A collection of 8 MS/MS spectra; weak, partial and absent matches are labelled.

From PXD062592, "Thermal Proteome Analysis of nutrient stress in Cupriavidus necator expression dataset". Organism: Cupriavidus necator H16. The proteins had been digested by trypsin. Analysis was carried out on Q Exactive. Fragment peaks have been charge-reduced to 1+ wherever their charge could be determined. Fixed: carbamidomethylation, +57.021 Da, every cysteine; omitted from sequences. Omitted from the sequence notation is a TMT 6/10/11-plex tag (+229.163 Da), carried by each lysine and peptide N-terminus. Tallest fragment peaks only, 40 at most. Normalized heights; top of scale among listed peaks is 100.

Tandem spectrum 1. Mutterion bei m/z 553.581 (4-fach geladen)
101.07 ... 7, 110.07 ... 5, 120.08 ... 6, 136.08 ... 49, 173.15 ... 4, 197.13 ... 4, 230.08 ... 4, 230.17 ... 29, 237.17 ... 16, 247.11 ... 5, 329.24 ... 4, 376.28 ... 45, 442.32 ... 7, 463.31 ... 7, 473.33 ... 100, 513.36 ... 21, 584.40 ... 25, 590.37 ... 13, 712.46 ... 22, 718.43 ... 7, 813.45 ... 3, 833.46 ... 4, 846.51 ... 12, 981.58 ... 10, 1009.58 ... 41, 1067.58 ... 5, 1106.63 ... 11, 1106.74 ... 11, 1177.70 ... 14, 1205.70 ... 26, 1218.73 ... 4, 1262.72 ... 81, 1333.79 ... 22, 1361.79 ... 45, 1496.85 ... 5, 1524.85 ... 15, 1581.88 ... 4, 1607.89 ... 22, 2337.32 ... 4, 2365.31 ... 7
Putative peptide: DSGKYPVGVYTLPK
Confidence in the match: 99%
Next best: nothing close
Molecular formula: C95[13C]12H170N19[15N]3O27; Explained intensity: 76%; Source protein: Adenosylhomocysteinase (ahcY, Q0KF25); Stretches of unproven order: D1-K4
Peak assignments:
101.07 ... 7 <unassigned>, 110.07 ... 5 <unassigned>, 120.08 ... 6 <unassigned>, 136.08 ... 49 <imm Y>, 173.15 ... 4 <unassigned>, 197.13 ... 4 <internal-PV>, 230.08 ... 4 <unassigned>, 230.17 ... 29 <tag ion>, 237.17 ... 16 <y2++>, 247.11 ... 5 <unassigned>, 329.24 ... 4 <unassigned>, 376.28 ... 45 <y1>, 442.32 ... 7 <unassigned>, 463.31 ... 7 <unassigned>, 473.33 ... 100 <y2>, 513.36 ... 21 <unassigned>, 584.40 ... 25 <unassigned>, 590.37 ... 13 <unassigned>, 712.46 ... 22 <unassigned>, 718.43 ... 7 <unassigned>, 813.45 ... 3 <b11++>, 833.46 ... 4 <unassigned>, 846.51 ... 12 <b4>, 981.58 ... 10 <a5>, 1009.58 ... 41 <b5>, 1067.58 ... 5 <unassigned>, 1106.63 ... 11 <b6>, 1106.74 ... 11 <unassigned>, 1177.70 ... 14 <a7>, 1205.70 ... 26 <b7>, 1218.73 ... 4 <unassigned>, 1262.72 ... 81 <b8>, 1333.79 ... 22 <a9>, 1361.79 ... 45 <b9>, 1496.85 ... 5 <a10>, 1524.85 ... 15 <b10>, 1581.88 ... 4 <unassigned>, 1607.89 ... 22 <b11-H2O>, 2337.32 ... 4 <unassigned>, 2365.31 ... 7 <unassigned>

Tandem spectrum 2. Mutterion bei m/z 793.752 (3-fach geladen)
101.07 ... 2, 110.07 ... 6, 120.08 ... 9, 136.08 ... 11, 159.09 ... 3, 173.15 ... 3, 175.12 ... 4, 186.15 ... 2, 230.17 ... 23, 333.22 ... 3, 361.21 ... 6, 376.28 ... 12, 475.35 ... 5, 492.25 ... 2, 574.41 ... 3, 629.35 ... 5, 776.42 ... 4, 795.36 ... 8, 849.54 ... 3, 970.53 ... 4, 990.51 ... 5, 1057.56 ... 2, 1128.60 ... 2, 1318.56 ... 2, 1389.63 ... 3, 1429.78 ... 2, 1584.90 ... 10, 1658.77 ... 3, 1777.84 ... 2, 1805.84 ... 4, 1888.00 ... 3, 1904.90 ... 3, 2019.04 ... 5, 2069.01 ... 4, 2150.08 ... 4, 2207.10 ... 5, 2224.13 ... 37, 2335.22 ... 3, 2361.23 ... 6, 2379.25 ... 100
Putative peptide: EAAQFVDYVASPQGQAILSR
Confidence in the match: 60%
Next best: something unlisted (40%)
Peak assignments:
101.07 ... 2 <imm Q>, 110.07 ... 6 <unassigned>, 120.08 ... 9 <imm F>, 136.08 ... 11 <imm Y>, 159.09 ... 3 <unassigned>, 173.15 ... 3 <unassigned>, 175.12 ... 4 <y1>, 186.15 ... 2 <unassigned>, 230.17 ... 23 <tag ion>, 333.22 ... 3 <unassigned>, 361.21 ... 6 <unassigned>, 376.28 ... 12 <unassigned>, 475.35 ... 5 <unassigned>, 492.25 ... 2 <unassigned>, 574.41 ... 3 <unassigned>, 629.35 ... 5 <b4>, 776.42 ... 4 <b5>, 795.36 ... 8 <unassigned>, 849.54 ... 3 <unassigned>, 970.53 ... 4 <unassigned>, 990.51 ... 5 <b7>, 1057.56 ... 2 <unassigned>, 1128.60 ... 2 <unassigned>, 1318.56 ... 2 <unassigned>, 1389.63 ... 3 <unassigned>, 1429.78 ... 2 <unassigned>, 1584.90 ... 10 <unassigned>, 1658.77 ... 3 <unassigned>, 1777.84 ... 2 <unassigned>, 1805.84 ... 4 <unassigned>, 1888.00 ... 3 <unassigned>, 1904.90 ... 3 <unassigned>, 2019.04 ... 5 <unassigned>, 2069.01 ... 4 <unassigned>, 2150.08 ... 4 <unassigned>, 2207.10 ... 5 <unassigned>, 2224.13 ... 37 <unassigned>, 2335.22 ... 3 <unassigned>, 2361.23 ... 6 <unassigned>, 2379.25 ... 100 <parent>

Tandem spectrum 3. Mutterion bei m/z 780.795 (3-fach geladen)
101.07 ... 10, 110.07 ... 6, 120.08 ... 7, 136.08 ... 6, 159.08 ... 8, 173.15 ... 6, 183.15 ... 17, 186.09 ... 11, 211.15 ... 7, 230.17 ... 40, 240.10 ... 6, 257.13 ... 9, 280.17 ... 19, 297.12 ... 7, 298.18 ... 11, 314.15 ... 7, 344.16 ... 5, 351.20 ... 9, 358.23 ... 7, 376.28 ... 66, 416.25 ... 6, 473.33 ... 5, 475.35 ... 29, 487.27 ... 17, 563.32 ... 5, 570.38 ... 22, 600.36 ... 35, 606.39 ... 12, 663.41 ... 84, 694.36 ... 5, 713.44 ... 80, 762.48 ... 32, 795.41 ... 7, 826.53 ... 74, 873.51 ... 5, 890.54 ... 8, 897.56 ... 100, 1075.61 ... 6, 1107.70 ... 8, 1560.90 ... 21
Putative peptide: QELLIAPISAGQQVGMVK
Confidence in the match: 99%
Next best: nothing close
Molecular formula: C99[13C]8H184N24[15N]2O29S; Explained intensity: 88%; Source protein: serine-type D-Ala-D-Ala carboxypeptidase (dac, Q0KEW8); Stretches of unproven order: P7-I8, S9-A10, G11-Q12
Peak assignments:
101.07 ... 10 <imm Q>, 110.07 ... 6 <unassigned>, 120.08 ... 7 <unassigned>, 136.08 ... 6 <unassigned>, 159.08 ... 8 <internal-SA>, 173.15 ... 6 <unassigned>, 183.15 ... 17 <internal-PI-CO>, 186.09 ... 11 <internal-GQ>, 211.15 ... 7 <internal-PI>, 230.17 ... 40 <tag ion>, 240.10 ... 6 <unassigned>, 257.13 ... 9 <internal-QQ>, 280.17 ... 19 <internal-PIS-H2O>, 297.12 ... 7 <unassigned>, 298.18 ... 11 <internal-PIS>, 314.15 ... 7 <internal-GQQ>, 344.16 ... 5 <internal-SAGQ>, 351.20 ... 9 <unassigned>, 358.23 ... 7 <b1>, 376.28 ... 66 <y1>, 416.25 ... 6 <unassigned>, 473.33 ... 5 <unassigned>, 475.35 ... 29 <y2>, 487.27 ... 17 <b2>, 563.32 ... 5 <unassigned>, 570.38 ... 22 <unassigned>, 600.36 ... 35 <b3>, 606.39 ... 12 <y3>, 663.41 ... 84 <y4>, 694.36 ... 5 <unassigned>, 713.44 ... 80 <b4>, 762.48 ... 32 <y5>, 795.41 ... 7 <unassigned>, 826.53 ... 74 <b5>, 873.51 ... 5 <y6-NH3>, 890.54 ... 8 <y6>, 897.56 ... 100 <b6>, 1075.61 ... 6 <y8>, 1107.70 ... 8 <b8>, 1560.90 ... 21 <b13-H2O>

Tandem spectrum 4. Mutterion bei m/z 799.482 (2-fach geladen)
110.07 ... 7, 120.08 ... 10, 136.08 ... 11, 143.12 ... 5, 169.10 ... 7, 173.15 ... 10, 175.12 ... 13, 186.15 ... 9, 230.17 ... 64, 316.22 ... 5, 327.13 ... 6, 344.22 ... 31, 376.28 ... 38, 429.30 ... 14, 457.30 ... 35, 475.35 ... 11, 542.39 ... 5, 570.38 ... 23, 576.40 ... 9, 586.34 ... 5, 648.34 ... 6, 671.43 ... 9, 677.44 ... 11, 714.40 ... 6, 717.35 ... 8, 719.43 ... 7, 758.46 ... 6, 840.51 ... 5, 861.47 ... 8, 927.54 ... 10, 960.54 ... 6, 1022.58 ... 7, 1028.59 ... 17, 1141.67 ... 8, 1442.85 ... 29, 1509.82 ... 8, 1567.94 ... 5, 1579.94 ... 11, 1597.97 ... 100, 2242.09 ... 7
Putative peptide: NLITSYTTVK
Confidence in the match: 99%
Next best: nothing close
Molecular formula: C67[13C]8H126N14[15N]2O21; Explained intensity: 71%; Source protein: Hydrolase (H16_A0619, Q0KE04); Stretches of unproven order: none
Peak assignments:
110.07 ... 7 <unassigned>, 120.08 ... 10 <unassigned>, 136.08 ... 11 <imm Y>, 143.12 ... 5 <unassigned>, 169.10 ... 7 <unassigned>, 173.15 ... 10 <unassigned>, 175.12 ... 13 <unassigned>, 186.15 ... 9 <unassigned>, 230.17 ... 64 <tag ion>, 316.22 ... 5 <a1>, 327.13 ... 6 <unassigned>, 344.22 ... 31 <b1>, 376.28 ... 38 <y1>, 429.30 ... 14 <a2>, 457.30 ... 35 <b2>, 475.35 ... 11 <y2>, 542.39 ... 5 <a3>, 570.38 ... 23 <b3>, 576.40 ... 9 <y3>, 586.34 ... 5 <unassigned>, 648.34 ... 6 <unassigned>, 671.43 ... 9 <b4>, 677.44 ... 11 <y4>, 714.40 ... 6 <unassigned>, 717.35 ... 8 <unassigned>, 719.43 ... 7 <unassigned>, 758.46 ... 6 <b5>, 840.51 ... 5 <y5>, 861.47 ... 8 <unassigned>, 927.54 ... 10 <y6>, 960.54 ... 6 <unassigned>, 1022.58 ... 7 <b7>, 1028.59 ... 17 <y7>, 1141.67 ... 8 <y8>, 1442.85 ... 29 <unassigned>, 1509.82 ... 8 <unassigned>, 1567.94 ... 5 <unassigned>, 1579.94 ... 11 <unassigned>, 1597.97 ... 100 <parent>, 2242.09 ... 7 <unassigned>

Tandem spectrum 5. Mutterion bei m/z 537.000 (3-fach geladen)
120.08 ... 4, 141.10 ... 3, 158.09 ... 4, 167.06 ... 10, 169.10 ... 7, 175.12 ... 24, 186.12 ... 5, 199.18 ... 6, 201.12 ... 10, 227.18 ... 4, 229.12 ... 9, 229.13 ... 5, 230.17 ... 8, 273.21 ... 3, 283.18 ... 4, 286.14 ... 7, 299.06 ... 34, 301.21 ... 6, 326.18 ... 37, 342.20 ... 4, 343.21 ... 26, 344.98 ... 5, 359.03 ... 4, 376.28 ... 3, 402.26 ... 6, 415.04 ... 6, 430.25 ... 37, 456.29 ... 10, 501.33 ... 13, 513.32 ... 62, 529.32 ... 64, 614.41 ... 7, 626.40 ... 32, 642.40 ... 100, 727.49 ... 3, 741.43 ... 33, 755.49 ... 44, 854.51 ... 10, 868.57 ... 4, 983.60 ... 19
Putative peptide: AEVLLLDLGLPAR
Confidence in the match: 99%
Next best: nothing close
Molecular formula: C71[13C]4H130N17[15N]O20; Explained intensity: 89%; Source protein: Flp pilus assembly ATPase (cpaE2, Q0K4T7); Stretches of unproven order: P11-A12
Peak assignments:
120.08 ... 4 <unassigned>, 141.10 ... 3 <internal-PA-CO>, 158.09 ... 4 <y1-NH3>, 167.06 ... 10 <unassigned>, 169.10 ... 7 <internal-PA>, 175.12 ... 24 <y1>, 186.12 ... 5 <unassigned>, 199.18 ... 6 <internal-LL-CO>, 201.12 ... 10 <internal-EV-CO>, 227.18 ... 4 <internal-LL>, 229.12 ... 9 <internal-EV>, 229.13 ... 5 <y2-NH3>, 230.17 ... 8 <tag ion>, 273.21 ... 3 <a1>, 283.18 ... 4 <unassigned>, 286.14 ... 7 <internal-DLG>, 299.06 ... 34 <unassigned>, 301.21 ... 6 <b1>, 326.18 ... 37 <y3-NH3>, 342.20 ... 4 <internal-EVL>, 343.21 ... 26 <y3>, 344.98 ... 5 <unassigned>, 359.03 ... 4 <unassigned>, 376.28 ... 3 <unassigned>, 402.26 ... 6 <a2>, 415.04 ... 6 <unassigned>, 430.25 ... 37 <b2>, 456.29 ... 10 <y4>, 501.33 ... 13 <a3>, 513.32 ... 62 <y5>, 529.32 ... 64 <b3>, 614.41 ... 7 <a4>, 626.40 ... 32 <y6>, 642.40 ... 100 <b4>, 727.49 ... 3 <a5>, 741.43 ... 33 <y7>, 755.49 ... 44 <b5>, 854.51 ... 10 <y8>, 868.57 ... 4 <b6>, 983.60 ... 19 <b7>

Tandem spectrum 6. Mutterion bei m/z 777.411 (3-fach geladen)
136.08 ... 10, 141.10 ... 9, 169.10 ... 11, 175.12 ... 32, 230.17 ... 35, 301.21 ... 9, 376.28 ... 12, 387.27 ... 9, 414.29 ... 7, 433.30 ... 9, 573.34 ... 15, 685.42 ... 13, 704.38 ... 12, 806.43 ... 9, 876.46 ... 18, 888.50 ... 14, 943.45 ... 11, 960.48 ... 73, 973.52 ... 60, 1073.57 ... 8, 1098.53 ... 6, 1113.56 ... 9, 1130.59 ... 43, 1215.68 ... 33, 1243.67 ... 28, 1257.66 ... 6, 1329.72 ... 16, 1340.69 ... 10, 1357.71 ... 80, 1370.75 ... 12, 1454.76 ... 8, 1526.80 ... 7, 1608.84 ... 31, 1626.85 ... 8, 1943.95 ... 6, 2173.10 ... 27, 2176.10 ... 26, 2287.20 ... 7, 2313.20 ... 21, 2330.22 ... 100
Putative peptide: AIRDCDLGLNPATMGEVIR
Confidence in the match: 99%
Next best: nothing close
Molecular formula: C95[13C]4H169N28[15N]O31S2; Explained intensity: 83%; Source protein: Ribosome-recycling factor (frr, Q0KA19); Stretches of unproven order: R3-D4, C5-D6, A12-T13, G15-E16, V17-I18
Peak assignments:
136.08 ... 10 <unassigned>, 141.10 ... 9 <internal-PA-CO>, 169.10 ... 11 <internal-PA>, 175.12 ... 32 <y1>, 230.17 ... 35 <tag ion>, 301.21 ... 9 <b1>, 376.28 ... 12 <unassigned>, 387.27 ... 9 <y3>, 414.29 ... 7 <b2>, 433.30 ... 9 <unassigned>, 573.34 ... 15 <y5>, 685.42 ... 13 <b4>, 704.38 ... 12 <y6>, 806.43 ... 9 <unassigned>, 876.46 ... 18 <y8>, 888.50 ... 14 <unassigned>, 943.45 ... 11 <b6-NH3>, 960.48 ... 73 <b6>, 973.52 ... 60 <y9>, 1073.57 ... 8 <b7>, 1098.53 ... 6 <unassigned>, 1113.56 ... 9 <b8-NH3>, 1130.59 ... 43 <b8>, 1215.68 ... 33 <a9>, 1243.67 ... 28 <b9>, 1257.66 ... 6 <y12>, 1329.72 ... 16 <a10>, 1340.69 ... 10 <b10-NH3>, 1357.71 ... 80 <b10>, 1370.75 ... 12 <y13>, 1454.76 ... 8 <b11>, 1526.80 ... 7 <unassigned>, 1608.84 ... 31 <b13-H2O>, 1626.85 ... 8 <b13>, 1943.95 ... 6 <b16>, 2173.10 ... 27 <unassigned>, 2176.10 ... 26 <unassigned>, 2287.20 ... 7 <unassigned>, 2313.20 ... 21 <unassigned>, 2330.22 ... 100 <parent>

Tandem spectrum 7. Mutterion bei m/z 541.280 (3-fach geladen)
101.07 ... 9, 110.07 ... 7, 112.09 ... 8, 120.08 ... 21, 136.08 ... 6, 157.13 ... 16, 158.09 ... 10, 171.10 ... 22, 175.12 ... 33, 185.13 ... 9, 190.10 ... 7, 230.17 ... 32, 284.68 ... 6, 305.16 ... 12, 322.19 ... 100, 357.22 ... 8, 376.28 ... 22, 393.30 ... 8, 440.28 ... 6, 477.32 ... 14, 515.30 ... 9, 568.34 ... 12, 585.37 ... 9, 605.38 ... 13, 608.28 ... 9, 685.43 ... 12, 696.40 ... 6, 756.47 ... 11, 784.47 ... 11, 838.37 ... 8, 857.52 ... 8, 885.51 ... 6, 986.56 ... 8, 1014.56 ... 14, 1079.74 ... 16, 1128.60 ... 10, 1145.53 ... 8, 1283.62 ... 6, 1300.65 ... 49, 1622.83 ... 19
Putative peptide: RAQQATENGDFR
Confidence in the match: 99%
Next best: nothing close
Molecular formula: C64[13C]4H109N22[15N]O23; Explained intensity: 69%; Source protein: Acetyl-CoA C-acyltransferase (H16_A0170, Q0KF99); Stretches of unproven order: R1-Q3, G9-D10
Peak assignments:
101.07 ... 9 <imm Q>, 110.07 ... 7 <unassigned>, 112.09 ... 8 <imm R-NH3>, 120.08 ... 21 <imm F>, 136.08 ... 6 <unassigned>, 157.13 ... 16 <unassigned>, 158.09 ... 10 <y1-NH3>, 171.10 ... 22 <unassigned>, 175.12 ... 33 <y1>, 185.13 ... 9 <unassigned>, 190.10 ... 7 <unassigned>, 230.17 ... 32 <tag ion>, 284.68 ... 6 <b3-NH3++>, 305.16 ... 12 <y2-NH3>, 322.19 ... 100 <y2>, 357.22 ... 8 <b4++>, 376.28 ... 22 <unassigned>, 393.30 ... 8 <unassigned>, 440.28 ... 6 <b2-NH3>, 477.32 ... 14 <unassigned>, 515.30 ... 9 <unassigned>, 568.34 ... 12 <b3-NH3>, 585.37 ... 9 <b3>, 605.38 ... 13 <unassigned>, 608.28 ... 9 <y5>, 685.43 ... 12 <unassigned>, 696.40 ... 6 <b4-NH3>, 756.47 ... 11 <a5>, 784.47 ... 11 <b5>, 838.37 ... 8 <y7>, 857.52 ... 8 <a6>, 885.51 ... 6 <b6>, 986.56 ... 8 <a7>, 1014.56 ... 14 <b7>, 1079.74 ... 16 <unassigned>, 1128.60 ... 10 <b8>, 1145.53 ... 8 <unassigned>, 1283.62 ... 6 <b10-NH3>, 1300.65 ... 49 <b10>, 1622.83 ... 19 <unassigned>

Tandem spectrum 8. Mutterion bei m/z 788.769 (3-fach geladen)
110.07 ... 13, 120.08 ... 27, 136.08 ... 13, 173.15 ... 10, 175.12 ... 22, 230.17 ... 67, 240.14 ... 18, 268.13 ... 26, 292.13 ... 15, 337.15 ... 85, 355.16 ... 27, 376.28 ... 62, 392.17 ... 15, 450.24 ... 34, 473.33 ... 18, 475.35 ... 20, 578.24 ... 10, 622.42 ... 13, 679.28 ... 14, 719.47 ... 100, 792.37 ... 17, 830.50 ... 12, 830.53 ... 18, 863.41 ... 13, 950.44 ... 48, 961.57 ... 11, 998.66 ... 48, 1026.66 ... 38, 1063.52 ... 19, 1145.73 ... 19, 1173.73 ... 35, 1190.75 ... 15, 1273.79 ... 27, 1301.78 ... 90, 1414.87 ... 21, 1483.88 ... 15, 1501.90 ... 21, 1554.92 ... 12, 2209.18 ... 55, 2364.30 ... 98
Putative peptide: WKGPVFQISALTGEGCR
Confidence in the match: 99%
Next best: nothing close
Molecular formula: C101[13C]8H172N26[15N]2O28S; Explained intensity: 56%; Source protein: GTPase Obg (obg, Q0K6P6); Stretches of unproven order: W1-G3, P4-V5, G13-E14, G15-C16
Peak assignments:
110.07 ... 13 <unassigned>, 120.08 ... 27 <imm F>, 136.08 ... 13 <unassigned>, 173.15 ... 10 <unassigned>, 175.12 ... 22 <y1>, 230.17 ... 67 <tag ion>, 240.14 ... 18 <unassigned>, 268.13 ... 26 <unassigned>, 292.13 ... 15 <unassigned>, 337.15 ... 85 <unassigned>, 355.16 ... 27 <unassigned>, 376.28 ... 62 <unassigned>, 392.17 ... 15 <y3>, 450.24 ... 34 <unassigned>, 473.33 ... 18 <unassigned>, 475.35 ... 20 <unassigned>, 578.24 ... 10 <y5>, 622.42 ... 13 <unassigned>, 679.28 ... 14 <y6>, 719.47 ... 100 <unassigned>, 792.37 ... 17 <y7>, 830.50 ... 12 <unassigned>, 830.53 ... 18 <b3>, 863.41 ... 13 <y8>, 950.44 ... 48 <y9>, 961.57 ... 11 <unassigned>, 998.66 ... 48 <a5>, 1026.66 ... 38 <b5>, 1063.52 ... 19 <y10>, 1145.73 ... 19 <a6>, 1173.73 ... 35 <b6>, 1190.75 ... 15 <unassigned>, 1273.79 ... 27 <a7>, 1301.78 ... 90 <b7>, 1414.87 ... 21 <b8>, 1483.88 ... 15 <b9-H2O>, 1501.90 ... 21 <b9>, 1554.92 ... 12 <b10-H2O>, 2209.18 ... 55 <unassigned>, 2364.30 ... 98 <parent>